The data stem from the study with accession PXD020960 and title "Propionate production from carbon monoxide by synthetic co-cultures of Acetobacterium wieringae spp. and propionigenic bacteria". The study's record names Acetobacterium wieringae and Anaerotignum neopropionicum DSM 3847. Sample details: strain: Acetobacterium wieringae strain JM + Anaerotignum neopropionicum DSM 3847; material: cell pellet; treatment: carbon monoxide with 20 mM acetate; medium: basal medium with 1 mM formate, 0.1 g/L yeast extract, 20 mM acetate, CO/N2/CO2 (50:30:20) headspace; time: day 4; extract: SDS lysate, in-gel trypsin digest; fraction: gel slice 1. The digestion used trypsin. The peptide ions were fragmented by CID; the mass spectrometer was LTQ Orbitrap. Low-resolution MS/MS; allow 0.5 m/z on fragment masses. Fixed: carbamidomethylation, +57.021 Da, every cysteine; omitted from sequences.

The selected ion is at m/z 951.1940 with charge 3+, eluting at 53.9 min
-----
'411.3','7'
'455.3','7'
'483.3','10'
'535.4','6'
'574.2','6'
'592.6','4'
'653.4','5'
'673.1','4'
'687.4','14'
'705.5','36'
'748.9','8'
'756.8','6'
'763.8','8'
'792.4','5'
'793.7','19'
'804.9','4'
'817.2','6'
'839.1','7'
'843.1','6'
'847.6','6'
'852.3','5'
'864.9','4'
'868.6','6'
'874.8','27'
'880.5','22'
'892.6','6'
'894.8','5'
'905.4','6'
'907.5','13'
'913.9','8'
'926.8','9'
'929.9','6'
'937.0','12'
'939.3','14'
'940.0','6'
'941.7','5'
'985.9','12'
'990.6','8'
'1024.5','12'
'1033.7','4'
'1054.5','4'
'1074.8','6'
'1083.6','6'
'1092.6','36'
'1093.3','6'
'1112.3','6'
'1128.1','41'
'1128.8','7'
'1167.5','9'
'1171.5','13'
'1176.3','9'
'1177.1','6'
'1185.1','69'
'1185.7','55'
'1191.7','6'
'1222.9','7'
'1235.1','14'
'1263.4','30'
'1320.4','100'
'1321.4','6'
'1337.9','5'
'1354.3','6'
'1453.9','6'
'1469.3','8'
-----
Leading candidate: IVNGVNATLDAVVAPVKEASDTLQDLAK
Probability: 90%
Molecular formula: C124H211N33O43 | Precursor mass error: +9.2 ppm | Intensity explained: 54% | Bond coverage: 14 of 27 | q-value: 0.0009
Explained peaks:
-----
'411.3','7' ?
'455.3','7' ?
'483.3','10' b(5)+
'535.4','6' ?
'574.2','6' y(5)+
'592.6','4' ?
'653.4','5' ?
'673.1','4' ?
'687.4','14' y(6)+
'705.5','36' ?
'748.9','8' ?
'756.8','6' ?
'763.8','8' ?
'792.4','5' ?
'793.7','19' y(15)++
'804.9','4' ?
'817.2','6' ?
'839.1','7' ?
'843.1','6' y(16)++
'847.6','6' ?
'852.3','5' ?
'864.9','4' ?
'868.6','6' ?
'874.8','27' y(26)-H2O+++ or y(26)-NH3+++
'880.5','22' y(26)+++
'892.6','6' y(17)++
'894.8','5' ?
'905.4','6' ?
'907.5','13' ?
'913.9','8' ?
'926.8','9' ?
'929.9','6' ?
'937.0','12' ?
'939.3','14' ?
'940.0','6' ?
'941.7','5' ?
'985.9','12' y(19)++
'990.6','8' y(9)+
'1024.5','12' ?
'1033.7','4' ?
'1054.5','4' ?
'1074.8','6' ?
'1083.6','6' ?
'1092.6','36' y(21)++
'1093.3','6' ?
'1112.3','6' ?
'1128.1','41' y(22)++
'1128.8','7' ?
'1167.5','9' b(12)+
'1171.5','13' ?
'1176.3','9' y(23)-H2O++
'1177.1','6' ?
'1185.1','69' y(23)++
'1185.7','55' ?
'1191.7','6' ?
'1222.9','7' ?
'1235.1','14' y(24)++
'1263.4','30' y(25)++
'1320.4','100' y(26)++
'1321.4','6' ?
'1337.9','5' b(14)+
'1354.3','6' ?
'1453.9','6' ?
'1469.3','8' ?
-----